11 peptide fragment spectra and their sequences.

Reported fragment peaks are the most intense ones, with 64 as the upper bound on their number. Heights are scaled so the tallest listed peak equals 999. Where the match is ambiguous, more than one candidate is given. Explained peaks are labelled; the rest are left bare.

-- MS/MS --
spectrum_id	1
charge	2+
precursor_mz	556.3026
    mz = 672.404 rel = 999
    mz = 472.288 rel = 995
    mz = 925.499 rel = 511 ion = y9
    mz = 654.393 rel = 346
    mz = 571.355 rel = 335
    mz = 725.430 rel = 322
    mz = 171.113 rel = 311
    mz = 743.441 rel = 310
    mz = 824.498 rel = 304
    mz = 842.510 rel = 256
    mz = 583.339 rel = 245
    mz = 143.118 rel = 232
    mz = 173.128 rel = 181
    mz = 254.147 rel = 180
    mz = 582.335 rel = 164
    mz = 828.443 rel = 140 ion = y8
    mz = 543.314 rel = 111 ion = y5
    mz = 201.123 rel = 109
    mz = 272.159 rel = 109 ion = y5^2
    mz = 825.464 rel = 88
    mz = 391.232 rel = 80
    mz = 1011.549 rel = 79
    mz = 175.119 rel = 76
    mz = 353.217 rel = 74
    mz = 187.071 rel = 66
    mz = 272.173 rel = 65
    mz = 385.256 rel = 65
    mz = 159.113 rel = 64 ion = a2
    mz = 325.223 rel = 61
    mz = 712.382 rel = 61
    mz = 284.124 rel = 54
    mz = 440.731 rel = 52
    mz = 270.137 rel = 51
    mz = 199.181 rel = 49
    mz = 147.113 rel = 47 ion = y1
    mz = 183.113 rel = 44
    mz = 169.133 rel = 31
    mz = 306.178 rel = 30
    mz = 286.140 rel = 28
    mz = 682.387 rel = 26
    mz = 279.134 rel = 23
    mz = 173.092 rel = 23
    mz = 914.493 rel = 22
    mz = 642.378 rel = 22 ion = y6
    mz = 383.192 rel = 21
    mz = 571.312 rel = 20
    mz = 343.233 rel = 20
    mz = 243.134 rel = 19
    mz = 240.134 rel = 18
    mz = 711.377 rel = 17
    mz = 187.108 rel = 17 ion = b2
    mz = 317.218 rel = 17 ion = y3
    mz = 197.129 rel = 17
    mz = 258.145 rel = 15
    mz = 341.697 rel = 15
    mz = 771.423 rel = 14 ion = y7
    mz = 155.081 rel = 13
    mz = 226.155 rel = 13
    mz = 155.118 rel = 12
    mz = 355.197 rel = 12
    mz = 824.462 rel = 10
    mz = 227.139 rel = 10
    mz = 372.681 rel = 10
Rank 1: SVPGEVPEGIK [0.90]
Mods: none
Mass error: -1.3 ppm

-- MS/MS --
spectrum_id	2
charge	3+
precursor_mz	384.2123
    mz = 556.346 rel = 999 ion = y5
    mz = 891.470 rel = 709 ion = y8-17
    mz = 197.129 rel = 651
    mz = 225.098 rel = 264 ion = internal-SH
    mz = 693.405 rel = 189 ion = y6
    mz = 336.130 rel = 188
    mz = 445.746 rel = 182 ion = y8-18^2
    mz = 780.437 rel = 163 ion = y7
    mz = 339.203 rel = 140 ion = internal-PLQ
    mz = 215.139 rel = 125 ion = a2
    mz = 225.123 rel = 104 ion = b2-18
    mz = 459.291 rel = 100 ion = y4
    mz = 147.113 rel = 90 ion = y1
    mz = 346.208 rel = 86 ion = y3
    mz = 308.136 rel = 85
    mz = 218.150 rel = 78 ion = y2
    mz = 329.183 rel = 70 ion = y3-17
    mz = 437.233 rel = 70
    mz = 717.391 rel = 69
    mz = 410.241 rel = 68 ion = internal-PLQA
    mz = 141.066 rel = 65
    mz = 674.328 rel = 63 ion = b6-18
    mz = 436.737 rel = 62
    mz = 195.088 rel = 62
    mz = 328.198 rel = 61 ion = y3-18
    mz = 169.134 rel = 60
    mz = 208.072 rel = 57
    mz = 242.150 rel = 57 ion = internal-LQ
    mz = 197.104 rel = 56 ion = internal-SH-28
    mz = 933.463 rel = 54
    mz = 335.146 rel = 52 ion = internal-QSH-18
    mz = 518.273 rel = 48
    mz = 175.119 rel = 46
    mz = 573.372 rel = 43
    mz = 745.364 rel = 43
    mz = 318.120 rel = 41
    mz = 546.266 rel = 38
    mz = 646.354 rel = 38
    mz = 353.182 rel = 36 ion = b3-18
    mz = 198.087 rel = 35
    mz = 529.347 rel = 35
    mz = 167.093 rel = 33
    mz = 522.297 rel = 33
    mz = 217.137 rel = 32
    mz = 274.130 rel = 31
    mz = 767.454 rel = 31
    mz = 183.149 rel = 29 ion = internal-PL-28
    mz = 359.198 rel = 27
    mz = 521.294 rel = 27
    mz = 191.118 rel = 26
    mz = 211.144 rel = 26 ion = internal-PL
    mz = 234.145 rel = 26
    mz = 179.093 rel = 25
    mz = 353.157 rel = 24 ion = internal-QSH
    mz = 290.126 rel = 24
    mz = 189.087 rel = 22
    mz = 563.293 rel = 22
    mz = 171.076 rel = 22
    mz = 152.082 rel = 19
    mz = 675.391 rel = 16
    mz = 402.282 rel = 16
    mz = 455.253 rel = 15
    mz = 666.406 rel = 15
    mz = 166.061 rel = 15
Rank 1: ELQSHPLQAK [0.99]
Mods: none
Mass error: +0.7 ppm

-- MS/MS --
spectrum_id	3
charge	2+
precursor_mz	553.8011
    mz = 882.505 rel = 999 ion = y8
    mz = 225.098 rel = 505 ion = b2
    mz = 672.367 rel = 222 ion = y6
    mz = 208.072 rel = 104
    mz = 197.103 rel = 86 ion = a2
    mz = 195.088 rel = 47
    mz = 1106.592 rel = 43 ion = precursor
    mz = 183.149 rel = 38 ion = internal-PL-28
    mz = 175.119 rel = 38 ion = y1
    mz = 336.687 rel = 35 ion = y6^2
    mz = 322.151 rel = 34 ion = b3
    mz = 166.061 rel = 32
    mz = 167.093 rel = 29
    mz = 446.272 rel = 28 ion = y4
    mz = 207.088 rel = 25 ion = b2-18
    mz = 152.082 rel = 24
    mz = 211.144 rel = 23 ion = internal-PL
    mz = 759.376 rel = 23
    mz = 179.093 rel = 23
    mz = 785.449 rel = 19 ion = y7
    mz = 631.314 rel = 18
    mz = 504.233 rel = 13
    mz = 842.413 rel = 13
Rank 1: SHPLPETAVR [0.99]
Mods: none
Mass error: -0.3 ppm

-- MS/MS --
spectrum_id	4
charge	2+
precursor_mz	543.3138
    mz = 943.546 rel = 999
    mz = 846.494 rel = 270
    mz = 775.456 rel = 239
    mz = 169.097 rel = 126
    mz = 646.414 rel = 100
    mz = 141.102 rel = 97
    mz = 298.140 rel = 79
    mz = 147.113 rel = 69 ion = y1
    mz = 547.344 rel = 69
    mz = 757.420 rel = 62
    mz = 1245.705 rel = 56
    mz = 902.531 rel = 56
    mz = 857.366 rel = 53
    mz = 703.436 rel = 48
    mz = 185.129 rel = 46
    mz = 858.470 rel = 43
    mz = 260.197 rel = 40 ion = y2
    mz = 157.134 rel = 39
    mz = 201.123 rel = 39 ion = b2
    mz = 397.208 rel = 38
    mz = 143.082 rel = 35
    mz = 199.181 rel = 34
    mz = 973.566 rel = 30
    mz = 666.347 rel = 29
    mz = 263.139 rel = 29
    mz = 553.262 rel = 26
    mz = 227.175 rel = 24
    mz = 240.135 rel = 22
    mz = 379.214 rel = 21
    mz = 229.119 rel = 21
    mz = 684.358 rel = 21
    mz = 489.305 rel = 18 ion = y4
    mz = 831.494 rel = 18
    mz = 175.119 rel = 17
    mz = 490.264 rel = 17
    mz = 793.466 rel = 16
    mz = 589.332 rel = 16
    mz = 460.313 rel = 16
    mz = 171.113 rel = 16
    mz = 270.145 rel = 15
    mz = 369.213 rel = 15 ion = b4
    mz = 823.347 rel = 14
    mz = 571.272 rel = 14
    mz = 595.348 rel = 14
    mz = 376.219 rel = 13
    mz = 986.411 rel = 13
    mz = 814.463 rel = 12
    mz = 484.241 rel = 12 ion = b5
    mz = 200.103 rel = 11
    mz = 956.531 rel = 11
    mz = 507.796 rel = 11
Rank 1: TVPADITQIK [0.90]
Mods: none
Mass error: +0.2 ppm

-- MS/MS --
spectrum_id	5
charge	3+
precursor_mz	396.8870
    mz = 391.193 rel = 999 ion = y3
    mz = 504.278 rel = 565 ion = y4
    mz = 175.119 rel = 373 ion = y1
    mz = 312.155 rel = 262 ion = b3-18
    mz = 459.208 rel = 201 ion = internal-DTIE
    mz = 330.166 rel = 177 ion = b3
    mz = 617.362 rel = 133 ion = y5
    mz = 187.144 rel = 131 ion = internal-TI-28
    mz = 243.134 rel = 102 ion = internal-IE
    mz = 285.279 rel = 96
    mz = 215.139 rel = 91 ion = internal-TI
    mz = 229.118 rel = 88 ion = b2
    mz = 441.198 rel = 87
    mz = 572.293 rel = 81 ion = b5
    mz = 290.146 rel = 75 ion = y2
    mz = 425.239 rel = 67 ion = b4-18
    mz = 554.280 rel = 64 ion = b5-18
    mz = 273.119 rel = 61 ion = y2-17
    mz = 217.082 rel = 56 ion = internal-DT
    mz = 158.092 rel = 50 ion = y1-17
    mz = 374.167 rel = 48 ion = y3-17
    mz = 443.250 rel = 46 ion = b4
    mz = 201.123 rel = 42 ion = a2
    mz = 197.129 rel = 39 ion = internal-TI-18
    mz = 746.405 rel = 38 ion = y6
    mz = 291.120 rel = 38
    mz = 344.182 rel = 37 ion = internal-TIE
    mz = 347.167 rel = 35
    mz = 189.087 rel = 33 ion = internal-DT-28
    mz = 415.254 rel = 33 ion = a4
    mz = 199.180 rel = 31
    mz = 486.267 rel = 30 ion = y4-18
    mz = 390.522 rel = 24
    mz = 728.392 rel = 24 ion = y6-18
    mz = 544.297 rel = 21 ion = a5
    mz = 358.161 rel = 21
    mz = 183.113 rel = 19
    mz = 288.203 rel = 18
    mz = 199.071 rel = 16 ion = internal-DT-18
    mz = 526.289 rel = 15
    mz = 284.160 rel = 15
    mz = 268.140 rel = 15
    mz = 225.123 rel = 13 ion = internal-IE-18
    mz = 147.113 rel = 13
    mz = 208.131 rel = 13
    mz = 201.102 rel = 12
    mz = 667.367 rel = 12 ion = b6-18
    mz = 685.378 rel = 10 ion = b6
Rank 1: IDTIEIITDR [0.99]
Mods: none
Mass error: -0.5 ppm

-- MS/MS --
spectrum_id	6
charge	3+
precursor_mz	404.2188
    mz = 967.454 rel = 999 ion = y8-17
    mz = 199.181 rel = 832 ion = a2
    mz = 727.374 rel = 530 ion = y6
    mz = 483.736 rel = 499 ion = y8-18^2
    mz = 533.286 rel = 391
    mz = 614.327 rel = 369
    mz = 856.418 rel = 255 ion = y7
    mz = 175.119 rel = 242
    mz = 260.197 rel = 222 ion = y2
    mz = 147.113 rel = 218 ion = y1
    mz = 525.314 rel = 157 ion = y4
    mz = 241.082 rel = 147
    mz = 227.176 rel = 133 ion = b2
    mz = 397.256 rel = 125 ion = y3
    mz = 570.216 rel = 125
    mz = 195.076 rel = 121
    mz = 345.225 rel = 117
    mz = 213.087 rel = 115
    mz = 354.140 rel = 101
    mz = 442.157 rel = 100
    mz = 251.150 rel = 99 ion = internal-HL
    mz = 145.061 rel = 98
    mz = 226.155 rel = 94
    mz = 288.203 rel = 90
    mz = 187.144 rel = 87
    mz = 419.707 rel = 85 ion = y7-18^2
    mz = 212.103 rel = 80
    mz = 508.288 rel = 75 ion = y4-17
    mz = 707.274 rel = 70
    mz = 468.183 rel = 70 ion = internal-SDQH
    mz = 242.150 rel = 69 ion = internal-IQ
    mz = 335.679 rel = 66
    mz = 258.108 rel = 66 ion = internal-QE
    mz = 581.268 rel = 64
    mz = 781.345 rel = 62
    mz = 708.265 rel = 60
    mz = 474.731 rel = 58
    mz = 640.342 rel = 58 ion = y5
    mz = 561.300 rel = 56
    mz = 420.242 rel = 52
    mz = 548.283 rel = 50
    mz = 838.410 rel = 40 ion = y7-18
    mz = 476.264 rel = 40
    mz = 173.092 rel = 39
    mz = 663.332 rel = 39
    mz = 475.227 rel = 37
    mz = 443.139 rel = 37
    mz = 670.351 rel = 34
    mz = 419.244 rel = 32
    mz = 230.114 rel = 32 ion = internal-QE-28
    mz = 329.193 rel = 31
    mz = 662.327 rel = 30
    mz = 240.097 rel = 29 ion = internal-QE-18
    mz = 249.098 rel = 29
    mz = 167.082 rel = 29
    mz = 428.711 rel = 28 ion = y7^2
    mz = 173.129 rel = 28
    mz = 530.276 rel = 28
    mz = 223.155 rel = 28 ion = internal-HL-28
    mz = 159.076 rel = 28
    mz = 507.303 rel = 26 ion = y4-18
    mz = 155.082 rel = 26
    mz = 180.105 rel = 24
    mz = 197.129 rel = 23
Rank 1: LIQESDQHLK [0.99]
Mods: none
Mass error: -0.6 ppm

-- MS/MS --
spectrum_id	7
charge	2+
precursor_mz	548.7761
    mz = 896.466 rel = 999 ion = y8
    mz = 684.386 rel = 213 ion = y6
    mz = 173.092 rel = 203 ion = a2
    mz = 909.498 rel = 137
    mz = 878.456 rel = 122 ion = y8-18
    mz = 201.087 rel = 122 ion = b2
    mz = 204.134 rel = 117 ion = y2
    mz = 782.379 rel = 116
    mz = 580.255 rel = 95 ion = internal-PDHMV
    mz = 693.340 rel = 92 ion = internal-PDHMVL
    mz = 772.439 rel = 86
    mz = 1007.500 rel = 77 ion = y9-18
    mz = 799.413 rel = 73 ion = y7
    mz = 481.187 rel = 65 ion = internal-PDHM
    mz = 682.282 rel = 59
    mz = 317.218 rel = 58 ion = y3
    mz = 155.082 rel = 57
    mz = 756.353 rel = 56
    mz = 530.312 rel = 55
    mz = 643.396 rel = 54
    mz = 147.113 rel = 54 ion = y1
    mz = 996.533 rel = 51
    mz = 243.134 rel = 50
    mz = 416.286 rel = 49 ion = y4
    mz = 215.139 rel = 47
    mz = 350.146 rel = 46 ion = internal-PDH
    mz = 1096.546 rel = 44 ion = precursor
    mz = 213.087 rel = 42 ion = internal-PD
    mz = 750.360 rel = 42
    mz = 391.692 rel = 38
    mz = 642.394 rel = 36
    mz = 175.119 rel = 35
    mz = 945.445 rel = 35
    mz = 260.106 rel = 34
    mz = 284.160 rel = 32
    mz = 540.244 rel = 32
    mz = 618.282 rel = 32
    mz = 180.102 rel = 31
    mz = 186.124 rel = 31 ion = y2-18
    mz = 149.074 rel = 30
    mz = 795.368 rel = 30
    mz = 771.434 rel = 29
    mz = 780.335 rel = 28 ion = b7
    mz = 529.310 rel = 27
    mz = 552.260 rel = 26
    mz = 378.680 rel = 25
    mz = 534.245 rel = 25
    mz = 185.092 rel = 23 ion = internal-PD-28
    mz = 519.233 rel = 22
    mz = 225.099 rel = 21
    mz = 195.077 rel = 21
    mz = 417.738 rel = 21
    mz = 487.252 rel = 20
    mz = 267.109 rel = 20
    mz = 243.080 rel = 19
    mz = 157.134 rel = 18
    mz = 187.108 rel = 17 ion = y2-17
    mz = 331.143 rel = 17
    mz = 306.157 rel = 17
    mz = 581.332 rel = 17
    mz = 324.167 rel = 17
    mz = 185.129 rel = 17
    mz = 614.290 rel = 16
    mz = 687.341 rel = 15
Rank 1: AEPDHMVLGK [0.99]
Mods: none
Mass error: -0.6 ppm

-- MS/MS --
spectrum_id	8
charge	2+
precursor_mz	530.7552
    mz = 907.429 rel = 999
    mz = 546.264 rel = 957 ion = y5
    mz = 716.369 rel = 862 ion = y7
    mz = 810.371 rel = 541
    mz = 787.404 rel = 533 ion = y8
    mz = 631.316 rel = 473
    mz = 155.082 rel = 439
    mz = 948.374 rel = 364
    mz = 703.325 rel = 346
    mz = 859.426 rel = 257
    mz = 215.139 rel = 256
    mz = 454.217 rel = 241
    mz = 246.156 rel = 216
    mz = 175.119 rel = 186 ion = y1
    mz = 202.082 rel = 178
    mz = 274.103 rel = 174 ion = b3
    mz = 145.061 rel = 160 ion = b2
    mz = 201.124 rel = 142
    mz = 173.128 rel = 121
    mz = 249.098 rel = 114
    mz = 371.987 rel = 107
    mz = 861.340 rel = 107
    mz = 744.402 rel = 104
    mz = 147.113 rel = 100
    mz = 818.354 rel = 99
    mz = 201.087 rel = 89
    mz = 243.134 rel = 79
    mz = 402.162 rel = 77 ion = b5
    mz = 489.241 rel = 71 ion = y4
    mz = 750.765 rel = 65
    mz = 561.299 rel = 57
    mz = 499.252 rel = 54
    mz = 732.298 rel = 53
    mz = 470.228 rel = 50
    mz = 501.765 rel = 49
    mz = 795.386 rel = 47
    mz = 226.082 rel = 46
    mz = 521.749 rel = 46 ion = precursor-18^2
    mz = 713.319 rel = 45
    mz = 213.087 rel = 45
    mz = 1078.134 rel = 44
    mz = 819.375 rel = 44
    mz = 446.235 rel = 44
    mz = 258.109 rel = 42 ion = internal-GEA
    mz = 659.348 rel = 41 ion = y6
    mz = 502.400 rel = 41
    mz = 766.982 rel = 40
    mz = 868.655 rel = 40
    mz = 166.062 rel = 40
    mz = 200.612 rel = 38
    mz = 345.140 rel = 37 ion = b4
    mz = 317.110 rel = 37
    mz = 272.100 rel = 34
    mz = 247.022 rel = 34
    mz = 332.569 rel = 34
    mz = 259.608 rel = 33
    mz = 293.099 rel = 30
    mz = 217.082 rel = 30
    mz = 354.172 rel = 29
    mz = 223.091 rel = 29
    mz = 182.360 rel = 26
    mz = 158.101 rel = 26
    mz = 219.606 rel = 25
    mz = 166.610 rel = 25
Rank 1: SGEAGLGGQER [0.99]
Mods: none
Mass error: +1.3 ppm

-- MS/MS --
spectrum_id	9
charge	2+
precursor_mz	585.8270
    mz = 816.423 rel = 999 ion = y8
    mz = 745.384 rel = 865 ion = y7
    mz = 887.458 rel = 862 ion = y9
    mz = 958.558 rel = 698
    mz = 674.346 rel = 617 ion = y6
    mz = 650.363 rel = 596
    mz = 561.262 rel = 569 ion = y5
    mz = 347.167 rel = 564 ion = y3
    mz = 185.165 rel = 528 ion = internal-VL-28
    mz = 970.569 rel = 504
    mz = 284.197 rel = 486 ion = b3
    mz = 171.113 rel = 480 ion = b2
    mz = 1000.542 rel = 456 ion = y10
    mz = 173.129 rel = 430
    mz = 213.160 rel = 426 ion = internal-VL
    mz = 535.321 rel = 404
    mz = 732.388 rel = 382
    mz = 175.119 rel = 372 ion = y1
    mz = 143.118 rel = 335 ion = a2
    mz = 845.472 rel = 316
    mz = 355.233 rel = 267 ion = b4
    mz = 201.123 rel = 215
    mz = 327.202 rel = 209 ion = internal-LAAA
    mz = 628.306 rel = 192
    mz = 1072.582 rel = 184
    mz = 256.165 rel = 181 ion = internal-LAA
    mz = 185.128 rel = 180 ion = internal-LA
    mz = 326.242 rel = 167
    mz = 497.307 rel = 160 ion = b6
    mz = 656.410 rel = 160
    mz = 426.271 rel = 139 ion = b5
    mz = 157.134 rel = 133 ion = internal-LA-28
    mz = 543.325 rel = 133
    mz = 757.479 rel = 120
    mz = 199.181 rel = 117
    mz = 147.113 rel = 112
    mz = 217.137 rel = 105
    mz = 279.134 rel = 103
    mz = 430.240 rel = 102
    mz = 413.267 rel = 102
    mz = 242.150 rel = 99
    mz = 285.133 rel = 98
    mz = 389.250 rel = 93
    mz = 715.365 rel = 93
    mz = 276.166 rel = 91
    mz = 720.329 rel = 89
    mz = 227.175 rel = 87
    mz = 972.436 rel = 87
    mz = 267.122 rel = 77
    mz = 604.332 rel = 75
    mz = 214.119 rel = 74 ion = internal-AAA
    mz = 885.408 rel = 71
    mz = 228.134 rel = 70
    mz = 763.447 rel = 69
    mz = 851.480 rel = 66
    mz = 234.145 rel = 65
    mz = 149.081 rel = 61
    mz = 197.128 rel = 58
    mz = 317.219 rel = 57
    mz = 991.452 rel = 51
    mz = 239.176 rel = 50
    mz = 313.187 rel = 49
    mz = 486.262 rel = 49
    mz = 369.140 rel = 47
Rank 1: AVLAAAIVDGDR [0.99]
Mods: none
Mass error: -0.8 ppm

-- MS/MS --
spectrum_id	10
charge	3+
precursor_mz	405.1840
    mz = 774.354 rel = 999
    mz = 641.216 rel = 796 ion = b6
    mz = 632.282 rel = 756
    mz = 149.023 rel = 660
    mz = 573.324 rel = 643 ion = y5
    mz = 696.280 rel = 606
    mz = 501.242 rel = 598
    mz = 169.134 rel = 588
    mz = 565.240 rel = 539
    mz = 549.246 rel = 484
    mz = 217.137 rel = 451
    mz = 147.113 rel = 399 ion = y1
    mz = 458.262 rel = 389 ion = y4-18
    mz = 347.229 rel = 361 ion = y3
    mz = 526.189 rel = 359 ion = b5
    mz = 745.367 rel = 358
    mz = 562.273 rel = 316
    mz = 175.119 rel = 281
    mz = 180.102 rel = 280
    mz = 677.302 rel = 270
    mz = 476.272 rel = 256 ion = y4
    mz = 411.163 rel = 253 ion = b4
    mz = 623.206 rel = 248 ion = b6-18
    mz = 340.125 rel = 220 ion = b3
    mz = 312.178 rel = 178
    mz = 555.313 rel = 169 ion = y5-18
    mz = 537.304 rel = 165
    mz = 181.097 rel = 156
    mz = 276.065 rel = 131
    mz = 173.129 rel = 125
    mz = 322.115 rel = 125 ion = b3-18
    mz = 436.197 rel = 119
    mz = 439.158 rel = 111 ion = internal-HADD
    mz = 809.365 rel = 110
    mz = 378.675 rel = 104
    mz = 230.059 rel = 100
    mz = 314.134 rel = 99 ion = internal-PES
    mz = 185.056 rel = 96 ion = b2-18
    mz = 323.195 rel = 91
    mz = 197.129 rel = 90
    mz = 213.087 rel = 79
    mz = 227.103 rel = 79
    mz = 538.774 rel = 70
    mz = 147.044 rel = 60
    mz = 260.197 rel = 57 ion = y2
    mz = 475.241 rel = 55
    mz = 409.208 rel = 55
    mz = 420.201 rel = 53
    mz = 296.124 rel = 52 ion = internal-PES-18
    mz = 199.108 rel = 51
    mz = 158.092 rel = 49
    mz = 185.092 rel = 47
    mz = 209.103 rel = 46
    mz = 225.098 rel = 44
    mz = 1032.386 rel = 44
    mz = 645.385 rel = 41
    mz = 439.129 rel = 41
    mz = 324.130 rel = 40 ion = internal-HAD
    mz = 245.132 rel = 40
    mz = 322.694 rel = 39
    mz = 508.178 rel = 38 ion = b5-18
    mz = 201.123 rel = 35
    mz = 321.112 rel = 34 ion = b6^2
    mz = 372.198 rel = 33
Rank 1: DSHADDPESIK [0.99]
Mods: none
Mass error: +3.5 ppm

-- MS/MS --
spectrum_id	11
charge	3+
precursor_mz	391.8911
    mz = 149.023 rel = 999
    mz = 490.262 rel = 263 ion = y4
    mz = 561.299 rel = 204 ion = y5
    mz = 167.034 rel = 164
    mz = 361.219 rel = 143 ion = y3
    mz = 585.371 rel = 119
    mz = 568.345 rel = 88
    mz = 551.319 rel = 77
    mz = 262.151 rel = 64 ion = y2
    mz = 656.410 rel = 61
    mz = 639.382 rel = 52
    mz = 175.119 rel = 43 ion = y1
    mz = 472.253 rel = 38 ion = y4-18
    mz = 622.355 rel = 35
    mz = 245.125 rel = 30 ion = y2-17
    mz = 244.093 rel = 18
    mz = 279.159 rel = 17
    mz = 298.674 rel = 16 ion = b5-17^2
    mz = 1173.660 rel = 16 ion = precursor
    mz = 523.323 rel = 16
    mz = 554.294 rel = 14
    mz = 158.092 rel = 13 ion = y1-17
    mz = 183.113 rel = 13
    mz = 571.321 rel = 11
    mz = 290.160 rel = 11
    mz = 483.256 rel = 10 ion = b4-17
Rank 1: KKDQLAEVSR [0.99]
Mods: none
Mass error: +0.1 ppm

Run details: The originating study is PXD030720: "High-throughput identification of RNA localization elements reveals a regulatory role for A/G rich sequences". In terms of species, the sample is from Mus musculus. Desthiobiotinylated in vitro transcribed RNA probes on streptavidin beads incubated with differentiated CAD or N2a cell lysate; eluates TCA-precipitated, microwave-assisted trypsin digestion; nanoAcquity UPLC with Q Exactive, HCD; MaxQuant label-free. Digest: trypsin. Instrument = Q Exactive HF. Peaks come from MaxQuant's processed lists, in which most multiply charged fragments are given as 1+.